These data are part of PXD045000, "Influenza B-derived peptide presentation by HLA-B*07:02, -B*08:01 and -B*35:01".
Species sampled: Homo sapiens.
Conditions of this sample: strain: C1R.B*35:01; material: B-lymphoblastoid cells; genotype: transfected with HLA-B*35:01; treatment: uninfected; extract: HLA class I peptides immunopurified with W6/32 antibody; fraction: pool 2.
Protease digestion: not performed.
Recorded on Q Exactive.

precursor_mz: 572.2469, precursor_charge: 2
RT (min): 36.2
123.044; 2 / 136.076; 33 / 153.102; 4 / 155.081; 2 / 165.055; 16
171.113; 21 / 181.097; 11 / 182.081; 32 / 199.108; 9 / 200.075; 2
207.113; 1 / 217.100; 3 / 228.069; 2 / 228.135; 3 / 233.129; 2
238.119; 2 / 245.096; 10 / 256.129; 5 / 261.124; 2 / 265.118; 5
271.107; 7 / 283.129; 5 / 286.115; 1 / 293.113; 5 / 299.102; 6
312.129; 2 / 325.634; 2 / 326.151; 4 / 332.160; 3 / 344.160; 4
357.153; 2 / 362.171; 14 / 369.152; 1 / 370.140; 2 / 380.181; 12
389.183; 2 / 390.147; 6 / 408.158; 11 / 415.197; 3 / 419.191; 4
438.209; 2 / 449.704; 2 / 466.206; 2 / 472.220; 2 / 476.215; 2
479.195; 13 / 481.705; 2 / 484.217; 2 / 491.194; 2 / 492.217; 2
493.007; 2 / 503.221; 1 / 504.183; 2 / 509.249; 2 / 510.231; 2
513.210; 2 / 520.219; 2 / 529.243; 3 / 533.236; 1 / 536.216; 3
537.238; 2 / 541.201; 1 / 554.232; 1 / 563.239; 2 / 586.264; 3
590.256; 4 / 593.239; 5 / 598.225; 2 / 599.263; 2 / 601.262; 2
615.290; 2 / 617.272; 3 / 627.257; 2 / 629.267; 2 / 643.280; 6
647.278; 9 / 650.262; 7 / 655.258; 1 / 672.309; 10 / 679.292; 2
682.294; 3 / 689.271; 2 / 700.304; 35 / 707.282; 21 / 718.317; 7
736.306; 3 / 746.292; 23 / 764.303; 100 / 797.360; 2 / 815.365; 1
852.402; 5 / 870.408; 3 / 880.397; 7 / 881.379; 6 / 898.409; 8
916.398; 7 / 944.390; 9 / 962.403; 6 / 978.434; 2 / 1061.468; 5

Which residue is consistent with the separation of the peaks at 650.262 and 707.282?
Delta = 57.020; match: glycine (G) (residue mass 57.021).

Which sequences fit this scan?
M[Oxidation]PYAGGGGGPTY
Chance of being right: 0.98

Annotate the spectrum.
764.303,b9
700.304,b9-64
136.076,Imm-Y
182.081,y1
746.292,b9-18
171.113,int(PT-28)
707.282,b8
362.171,y3-18
479.195,b4
380.181,y3
408.158,b3
181.097,b2-64
245.096,b2
944.390,b11-18
647.278,y8-18
199.108,int(PT)
898.409,b11-64
718.317,y9-18
650.262,b7
643.280,b8-64
390.147,b3-18
962.403,b11
881.379,y10-18
265.118,y2-18
283.129,y2
593.239,b6
256.129,int(GPT)
344.160,b3-64
590.256,y7-18
419.191,y4-18
586.264,b7-64
529.243,b6-64
217.100,a2
536.216,b5
415.197,b4-64
736.306,a9
332.160,int(PYA)
233.129,int(PY-28)
797.360,b10-64
476.215,y5-18
689.271,b8-18
155.081,int(GP)
238.119,int(GPT-18)
261.124,int(PY)
978.434,y11-18
472.220,b5-64
389.183,int(PYAG)
563.239,precursor-18^2
503.221,int(PYAGGG)
533.236,y6-18

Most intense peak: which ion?
The ion observed at m/z 764.303 is b9. It represents the first 9 residues (MPYAGGGGG), charge 1+.

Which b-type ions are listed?
b2, b3, b4, b5, b6, b7, b8, b9 and b11.